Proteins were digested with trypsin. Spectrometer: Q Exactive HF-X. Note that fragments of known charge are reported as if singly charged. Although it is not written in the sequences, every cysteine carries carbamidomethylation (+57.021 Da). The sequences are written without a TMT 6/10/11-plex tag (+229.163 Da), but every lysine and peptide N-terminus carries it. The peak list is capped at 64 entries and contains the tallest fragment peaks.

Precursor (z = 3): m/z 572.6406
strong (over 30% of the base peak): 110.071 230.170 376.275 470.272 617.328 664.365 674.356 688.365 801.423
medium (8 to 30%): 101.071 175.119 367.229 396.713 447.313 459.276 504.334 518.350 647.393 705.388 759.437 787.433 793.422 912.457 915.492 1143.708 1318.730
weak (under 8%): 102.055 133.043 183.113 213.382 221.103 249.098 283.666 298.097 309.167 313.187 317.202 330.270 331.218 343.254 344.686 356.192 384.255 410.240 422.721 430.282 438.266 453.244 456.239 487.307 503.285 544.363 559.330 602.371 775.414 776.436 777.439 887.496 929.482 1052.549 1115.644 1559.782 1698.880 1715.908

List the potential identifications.
LCNAVQHCQK
Estimated probability: 99%

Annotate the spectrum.
y1 (376.275) | y2 (504.334) | y3 (664.365) | y4 (801.423) | y5 (929.482) | b1 (343.254) | b2 (503.285) | b3 (617.328) | b4 (688.365) | b5 (787.433) | b6 (915.492) | b7 (1052.549) | y2-NH3 (487.307) | y5-NH3 (912.457) | a5 (759.437) | a6 (887.496) | prec (1715.908) | imm(Q) (101.071) | imm(H) (110.071) | imm(C(cam)) (133.043) | tag ion (230.170)

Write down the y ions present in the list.
y1, y2, y3, y4 and y5.